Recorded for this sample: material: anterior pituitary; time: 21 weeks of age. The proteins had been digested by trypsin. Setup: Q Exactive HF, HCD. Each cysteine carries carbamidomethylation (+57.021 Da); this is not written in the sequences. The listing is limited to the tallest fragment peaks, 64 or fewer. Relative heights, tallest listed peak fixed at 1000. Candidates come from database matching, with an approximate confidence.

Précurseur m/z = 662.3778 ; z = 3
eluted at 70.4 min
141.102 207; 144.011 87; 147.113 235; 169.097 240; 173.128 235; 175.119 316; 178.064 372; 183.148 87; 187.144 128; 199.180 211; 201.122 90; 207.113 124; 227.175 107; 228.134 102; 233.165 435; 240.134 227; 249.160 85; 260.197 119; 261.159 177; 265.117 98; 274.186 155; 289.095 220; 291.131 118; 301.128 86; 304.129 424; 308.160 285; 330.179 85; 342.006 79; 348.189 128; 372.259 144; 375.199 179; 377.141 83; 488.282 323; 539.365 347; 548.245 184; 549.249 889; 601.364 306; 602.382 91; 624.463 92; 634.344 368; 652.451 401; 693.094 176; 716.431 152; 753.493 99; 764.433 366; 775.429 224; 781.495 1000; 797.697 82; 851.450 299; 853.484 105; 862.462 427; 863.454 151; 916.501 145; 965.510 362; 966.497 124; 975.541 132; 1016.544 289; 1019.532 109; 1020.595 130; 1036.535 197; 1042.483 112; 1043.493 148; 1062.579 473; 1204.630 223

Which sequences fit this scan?
#1 VRGLLIEPAANSYLLAER | 99%

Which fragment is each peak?
y1 (175.119), int. PAA (240.134), y3 (375.199), y4 (488.282), b5 (539.365), y5 (601.364), b6 (652.451), a7 (753.493), y6 (764.433), b7 (781.495), y7 (851.450), y8 (965.510), y9 (1036.535), y11 (1204.630)

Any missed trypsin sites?
After R2; 1 in total.